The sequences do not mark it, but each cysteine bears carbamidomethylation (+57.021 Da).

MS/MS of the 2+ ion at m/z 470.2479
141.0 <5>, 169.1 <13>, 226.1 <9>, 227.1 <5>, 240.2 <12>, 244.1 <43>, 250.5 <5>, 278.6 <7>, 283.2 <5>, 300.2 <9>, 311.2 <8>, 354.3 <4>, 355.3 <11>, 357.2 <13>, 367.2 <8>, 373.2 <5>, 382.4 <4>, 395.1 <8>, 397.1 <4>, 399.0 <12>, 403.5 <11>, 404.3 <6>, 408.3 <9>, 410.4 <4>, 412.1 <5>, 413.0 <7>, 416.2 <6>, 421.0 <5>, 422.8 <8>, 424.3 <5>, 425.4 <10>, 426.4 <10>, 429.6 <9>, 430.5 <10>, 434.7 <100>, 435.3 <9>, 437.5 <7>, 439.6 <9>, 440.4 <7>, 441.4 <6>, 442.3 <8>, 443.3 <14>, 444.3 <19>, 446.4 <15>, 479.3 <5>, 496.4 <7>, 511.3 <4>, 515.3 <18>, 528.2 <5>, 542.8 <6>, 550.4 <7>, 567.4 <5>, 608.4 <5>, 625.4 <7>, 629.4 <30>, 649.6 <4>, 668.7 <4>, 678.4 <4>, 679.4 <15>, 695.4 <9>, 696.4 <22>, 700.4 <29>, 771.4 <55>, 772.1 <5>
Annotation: 169.1 b2, 226.1 y2-H2O, 240.2 b3, 244.1 y2, 283.2 a4, 311.2 b4, 355.3 y3-H2O, 373.2 y3, 408.3 b5-NH3, 425.4 b5, 434.7 y9 2+, 444.3 y4, 479.3 b6-NH3, 496.4 b6, 515.3 y5, 567.4 b7, 629.4 y6, 678.4 b8-H2O, 679.4 b8-NH3, 696.4 b8, 700.4 y7, 771.4 y8
Suggested sequence: APAANAAEPK 99%
Mods: none
Molecular formula: C40H66N12O14
Monoisotopic mass: 938.4821 Da
Explained intensity: 59%
Bond coverage: 8 of 9
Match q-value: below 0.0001
Protein: Inositol polyphosphate-5-phosphatase F (Inpp5f, A0A0J9YU13)
Residues whose order the peaks leave open: P9-K10

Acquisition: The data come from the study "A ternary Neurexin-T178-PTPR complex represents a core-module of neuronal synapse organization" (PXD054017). The study covers Mus musculus and Rattus norvegicus. Digestion was done with trypsin. Fragments were measured at unit resolution, so match them within 0.5 m/z.